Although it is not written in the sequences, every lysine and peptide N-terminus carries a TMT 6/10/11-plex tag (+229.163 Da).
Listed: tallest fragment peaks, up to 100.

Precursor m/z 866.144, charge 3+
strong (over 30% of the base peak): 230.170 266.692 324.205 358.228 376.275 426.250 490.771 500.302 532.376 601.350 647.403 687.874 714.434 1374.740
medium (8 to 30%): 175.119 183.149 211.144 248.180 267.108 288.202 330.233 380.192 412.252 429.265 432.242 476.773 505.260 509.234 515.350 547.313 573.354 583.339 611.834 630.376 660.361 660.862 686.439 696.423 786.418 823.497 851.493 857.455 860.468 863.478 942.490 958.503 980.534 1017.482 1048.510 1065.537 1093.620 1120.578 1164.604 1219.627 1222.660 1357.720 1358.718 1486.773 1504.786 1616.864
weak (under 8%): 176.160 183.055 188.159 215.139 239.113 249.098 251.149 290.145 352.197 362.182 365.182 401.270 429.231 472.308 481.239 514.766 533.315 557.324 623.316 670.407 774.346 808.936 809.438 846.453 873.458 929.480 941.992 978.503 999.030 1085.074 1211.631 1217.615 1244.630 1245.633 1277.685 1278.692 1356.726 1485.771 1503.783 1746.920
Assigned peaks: 183.149 [int. PL-CO]; 211.144 [int. PL]; 215.139 [int. TL]; 230.170 [cleaved tag]; 239.113 [int. HE-CO]; 249.098 [int. HE-H2O]; 251.149 [int. LH]; 266.692 [y2++]; 267.108 [int. HE]; 324.205 [y3++]; 330.233 [a1]; 352.197 [int. TLH]; 358.228 [b1]; 362.182 [int. LHE-H2O]; 376.275 [y1]; 380.192 [int. LHE]; 401.270 [a2]; 426.250 [b6++]; 429.265 [b2]; 432.242 [y5++]; 472.308 [a3]; 481.239 [y6-NH3++]; 490.771 [b7++]; 500.302 [b3]; 509.234 [int. HELE]; 515.350 [y2-NH3]; 532.376 [y2]; 547.313 [b8++]; 573.354 [a4]; 583.339 [b4-H2O]; 601.350 [b4]; 611.834 [b9++]; 630.376 [y3-NH3]; 647.403 [y3]; 660.361 [b10++]; 660.862 [b10++ 13C]; 686.439 [a5]; 687.874 [y10++]; 696.423 [b5-H2O]; 714.434 [b5]; 808.936 [y12++]; 809.438 [y12++ 13C]; 823.497 [a6]; 846.453 [y5-NH3]; 851.493 [b6]; 860.468 [precursor-NH3+++]; 863.478 [y5]; 873.458 [y13++]; 941.992 [y14++]; 978.503 [y6]; 980.534 [b7]; 1048.510 [y7-NH3]; 1065.537 [y7]; 1093.620 [b8]; 1164.604 [y8]; 1222.660 [b9]; 1277.685 [y9]; 1278.692 [y9 13C]; 1356.726 [y10-H2O]; 1357.720 [y10-NH3]; 1358.718 [y10-NH3 13C]; 1374.740 [y10]; 1485.771 [y11-H2O]; 1503.783 [y11]; 1504.786 [y11 13C]; 1616.864 [y12]
Sequences that fit:
1) QAATLHELEPLVSDTDDRK, fairly confident, 90%
Modified residues: only the fixed ones
Theoretical neutral mass: 2595.3910 Da
Matched intensity: 83%
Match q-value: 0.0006
Observed mass: 2595.410 Da
Order not fixed by the main ion series: T15-D16

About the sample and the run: Derived from Drosophila melanogaster. Experimental condition: run type: fraction series; strain: w1118; material: thorax (skeletal muscle), male; mixed conditions: age 1 week and 8 weeks; fraction: 7. Protease: trypsin. Acquisition: HCD on Orbitrap Fusion.